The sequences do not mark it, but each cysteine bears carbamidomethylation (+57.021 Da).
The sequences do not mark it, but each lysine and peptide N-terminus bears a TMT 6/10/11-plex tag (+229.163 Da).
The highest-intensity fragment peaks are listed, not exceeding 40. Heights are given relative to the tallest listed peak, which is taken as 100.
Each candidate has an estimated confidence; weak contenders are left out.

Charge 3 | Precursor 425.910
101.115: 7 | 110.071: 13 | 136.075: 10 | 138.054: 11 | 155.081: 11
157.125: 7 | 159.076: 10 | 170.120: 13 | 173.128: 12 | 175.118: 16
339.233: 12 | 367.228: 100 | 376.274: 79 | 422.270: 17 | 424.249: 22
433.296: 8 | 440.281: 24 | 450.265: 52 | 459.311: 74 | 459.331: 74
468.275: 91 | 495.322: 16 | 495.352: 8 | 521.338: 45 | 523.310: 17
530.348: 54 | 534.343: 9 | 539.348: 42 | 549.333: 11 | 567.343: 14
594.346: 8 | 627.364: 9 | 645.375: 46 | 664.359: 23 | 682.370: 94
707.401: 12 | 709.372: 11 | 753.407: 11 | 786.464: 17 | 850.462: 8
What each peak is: 376.274 -> y1, 523.310 -> y2, 594.346 -> y3, 709.372 -> y4, 367.228 -> b1, 468.275 -> b2, 567.343 -> b3, 682.370 -> b4, 753.407 -> b5, 459.311 -> y2-CH4SO, 530.348 -> y3-CH4SO, 645.375 -> y4-CH4SO, 450.265 -> b2-H2O, 549.333 -> b3-H2O, 664.359 -> b4-H2O, 339.233 -> a1, 440.281 -> a2, 539.348 -> a3, 110.071 -> imm(H)
Top hit: HTVDAM[+15.9949]K, 0.99
Molecular formula: C49[13C]8H96N12[15N]2O16S
Intensity explained: 70%
Bond coverage: 6 of 6
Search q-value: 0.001
Protein's organism: Nematostella vectensis
Measured neutral mass: 1274.708 Da

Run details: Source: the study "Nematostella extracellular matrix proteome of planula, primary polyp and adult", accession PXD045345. organism=Nematostella vectensis. Conditions of this sample: material: decellularized mesoglea (extracellular matrix). Enzyme: trypsin. Spectra from Q Exactive.